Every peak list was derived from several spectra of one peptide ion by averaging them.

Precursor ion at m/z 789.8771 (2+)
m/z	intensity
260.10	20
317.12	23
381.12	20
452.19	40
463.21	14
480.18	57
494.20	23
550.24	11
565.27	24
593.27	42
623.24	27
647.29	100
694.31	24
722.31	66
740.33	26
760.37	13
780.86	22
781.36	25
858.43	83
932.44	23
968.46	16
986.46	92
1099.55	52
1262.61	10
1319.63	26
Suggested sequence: VC[Carbamidomethyl]GYIEPLPSGSDGK - firm
Molecular formula: C68H107N17O24S
Peaks accounted for: b2 at 260.10, b3 at 317.12, int C[Carbamidomethyl]GY at 381.12, a4 at 452.19, y5 at 463.21, b4 at 480.18, int C[Carbamidomethyl]GYI at 494.20, y6 at 550.24, a5 at 565.27, b5 at 593.27, y7 at 647.29, a6 at 694.31, b6 at 722.31, y14^2+ at 740.33, y8 at 760.37, precursor-H2O^2+ at 780.86, precursor-H2O^2+ M+1 at 781.36, b8 at 932.44, y10-H2O at 968.46, y10 at 986.46, y11 at 1099.55, y12 at 1262.61, y13 at 1319.63

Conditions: This one is from Zea mays. Fragmentation = CID.